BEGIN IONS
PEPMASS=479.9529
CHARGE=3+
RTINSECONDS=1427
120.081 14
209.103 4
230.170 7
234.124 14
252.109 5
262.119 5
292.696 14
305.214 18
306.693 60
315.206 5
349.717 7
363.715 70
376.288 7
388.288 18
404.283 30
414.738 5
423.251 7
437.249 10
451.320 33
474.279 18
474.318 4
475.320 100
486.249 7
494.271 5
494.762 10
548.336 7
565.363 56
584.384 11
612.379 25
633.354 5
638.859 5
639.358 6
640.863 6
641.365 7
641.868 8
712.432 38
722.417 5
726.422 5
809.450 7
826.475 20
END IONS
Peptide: (+304.21)-VAHNFNK(+304.21)
Certainty: 99%
PTMs: a TMTpro tag on the N-terminus and a TMTpro tag on K7
Calculated mass: 1436.8385 Da
Precursor error: -1.2 ppm
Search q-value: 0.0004
Observed mass: 1436.837 Da
Termini: one end was not made by the enzyme
Order not shown by the fragments: none
Ions assigned: 120.081 -> imm. F, 209.103 -> int AH, 234.124 -> int NF-CO, 252.109 -> int HN, 262.119 -> int NF, 305.214 -> whole tag, 306.693 -> b3++, 363.715 -> b4++, 376.288 -> a1, 404.283 -> b1, 437.249 -> b5++, 451.320 -> y1, 474.279 -> precursor-NH3+++, 475.320 -> b2, 494.271 -> b6++, 548.336 -> y2-NH3, 565.363 -> y2, 584.384 -> a3, 612.379 -> b3, 712.432 -> y3, 726.422 -> b4, 809.450 -> y4-NH3, 826.475 -> y4

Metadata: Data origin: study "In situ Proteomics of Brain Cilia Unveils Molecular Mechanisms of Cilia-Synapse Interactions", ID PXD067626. Derived from Mus musculus. Sample conditions: extract: streptavidin-enriched biotinylated proteins; fraction: fraction 9. Peptides were produced with trypsin as the protease. Fragment ions were generated by HCD.